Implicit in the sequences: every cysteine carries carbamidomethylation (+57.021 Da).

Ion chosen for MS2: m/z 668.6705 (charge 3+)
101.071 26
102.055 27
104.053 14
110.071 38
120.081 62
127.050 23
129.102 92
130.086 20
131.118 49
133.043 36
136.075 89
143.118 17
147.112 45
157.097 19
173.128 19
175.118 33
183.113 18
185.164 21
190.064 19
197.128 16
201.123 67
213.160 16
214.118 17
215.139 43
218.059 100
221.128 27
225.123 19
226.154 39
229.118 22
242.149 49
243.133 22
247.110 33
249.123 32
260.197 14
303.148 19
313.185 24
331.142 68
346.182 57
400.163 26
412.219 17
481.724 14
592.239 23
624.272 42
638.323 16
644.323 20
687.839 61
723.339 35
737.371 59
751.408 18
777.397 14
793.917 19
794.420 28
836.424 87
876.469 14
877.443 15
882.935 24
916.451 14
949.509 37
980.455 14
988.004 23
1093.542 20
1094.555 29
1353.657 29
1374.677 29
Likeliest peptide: no peptide assigned
Observed mass: 2002.990 Da

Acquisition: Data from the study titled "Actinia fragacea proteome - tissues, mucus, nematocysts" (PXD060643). In terms of species, the sample is from Actinia fragacea. Experimental condition: material: nematocysts; extract: SDT buffer protein extract, trypsin digest. Peptides were generated by digestion with trypsin. Run on Q Exactive HF.